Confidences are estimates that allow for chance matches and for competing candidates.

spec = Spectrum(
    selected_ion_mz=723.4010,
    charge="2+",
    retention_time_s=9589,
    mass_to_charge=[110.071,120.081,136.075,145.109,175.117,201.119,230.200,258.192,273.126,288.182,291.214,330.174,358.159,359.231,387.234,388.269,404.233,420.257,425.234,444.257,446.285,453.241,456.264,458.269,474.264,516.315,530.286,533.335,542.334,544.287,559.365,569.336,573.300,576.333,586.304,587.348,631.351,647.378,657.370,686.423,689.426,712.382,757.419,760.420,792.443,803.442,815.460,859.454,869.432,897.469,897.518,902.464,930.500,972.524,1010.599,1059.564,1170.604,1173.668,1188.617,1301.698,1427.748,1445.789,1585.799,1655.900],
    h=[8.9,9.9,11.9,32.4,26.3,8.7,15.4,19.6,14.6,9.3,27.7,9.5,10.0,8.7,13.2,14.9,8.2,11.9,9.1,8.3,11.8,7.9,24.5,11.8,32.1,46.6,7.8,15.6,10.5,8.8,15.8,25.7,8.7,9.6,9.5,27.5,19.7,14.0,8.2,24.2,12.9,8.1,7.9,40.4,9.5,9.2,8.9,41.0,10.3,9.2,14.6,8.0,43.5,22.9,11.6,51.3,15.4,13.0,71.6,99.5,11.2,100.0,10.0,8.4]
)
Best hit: (itraq4)-LESLVEDLIDR
Confidence: 50%
Other possibilities: (itraq4)-LESLVEDIIDR [50%]
The sequence fits with Ile and with Leu.
Measured neutral mass: 1444.787 Da
Fragment ions, assuming the first: 175.117: y1 | 516.315: y4 | 631.351: y5 | 859.454: y7 | 972.524: y8 | 1059.564: y9 | 530.286: y9^2 | 1188.617: y10 | 258.192: b1 | 387.234: b2 | 474.264: b3 | 587.348: b4 | 686.423: b5 | 815.460: b6 | 930.500: b7 | 1170.604: y10-H2O | 586.304: y10-NH3^2 | 456.264: b3-H2O | 569.336: b4-H2O | 230.200: a1 | 1445.789: precursor | 358.159: internal EDL | 145.109: tag ion

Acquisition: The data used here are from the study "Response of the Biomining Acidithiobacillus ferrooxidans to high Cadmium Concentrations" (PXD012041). The sample material stems from Acidithiobacillus ferrooxidans ATCC 53993. Protease for the digest: trypsin. Measurements were performed with TripleTOF 5600 as the instrument.